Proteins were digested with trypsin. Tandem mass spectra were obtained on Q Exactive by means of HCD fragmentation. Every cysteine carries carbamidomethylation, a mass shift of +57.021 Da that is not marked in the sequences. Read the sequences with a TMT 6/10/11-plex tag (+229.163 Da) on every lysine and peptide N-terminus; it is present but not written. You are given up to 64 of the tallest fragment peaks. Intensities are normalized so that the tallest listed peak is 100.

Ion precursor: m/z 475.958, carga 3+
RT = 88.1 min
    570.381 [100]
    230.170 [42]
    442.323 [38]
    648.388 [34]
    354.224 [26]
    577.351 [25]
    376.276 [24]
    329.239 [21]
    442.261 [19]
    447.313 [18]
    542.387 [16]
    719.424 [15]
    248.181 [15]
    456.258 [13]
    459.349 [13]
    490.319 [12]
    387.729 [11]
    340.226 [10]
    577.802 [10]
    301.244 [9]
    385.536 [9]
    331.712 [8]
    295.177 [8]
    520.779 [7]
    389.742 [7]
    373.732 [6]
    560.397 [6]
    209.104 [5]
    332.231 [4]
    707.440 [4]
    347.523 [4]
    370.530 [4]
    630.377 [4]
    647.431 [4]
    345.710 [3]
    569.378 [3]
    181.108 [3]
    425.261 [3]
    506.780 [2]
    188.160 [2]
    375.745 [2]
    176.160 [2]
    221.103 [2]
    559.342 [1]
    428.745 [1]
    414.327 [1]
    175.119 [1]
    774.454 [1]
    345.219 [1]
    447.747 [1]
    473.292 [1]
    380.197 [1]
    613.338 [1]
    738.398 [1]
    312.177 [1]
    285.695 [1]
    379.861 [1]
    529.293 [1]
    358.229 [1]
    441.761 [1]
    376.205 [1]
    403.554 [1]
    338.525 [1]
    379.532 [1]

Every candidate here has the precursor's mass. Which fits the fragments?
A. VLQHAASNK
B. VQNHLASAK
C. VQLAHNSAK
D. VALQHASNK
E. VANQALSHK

A, that is, VLQHAASNK. b and y ion matches: 13 for A, 3 for B, 7 for C, 7 for D and 2 for E.

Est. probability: 99%
Fragment matches: 181.108 -> int. HA-28; 209.104 -> int. HA; 230.170 -> whole tag; 301.244 -> a1; 329.239 -> b1; 345.219 -> b4-18^2; 345.710 -> b4-17^2; 354.224 -> b4^2; 376.276 -> y1; 389.742 -> b5^2; 414.327 -> a2; 425.261 -> b6^2; 428.745 -> y6^2; 442.323 -> b2; 473.292 -> y2-17; 490.319 -> y2; 542.387 -> a3; 559.342 -> y3-18; 570.381 -> b3; 577.351 -> y3; 630.377 -> y4-18; 648.388 -> y4; 707.440 -> b4; 719.424 -> y5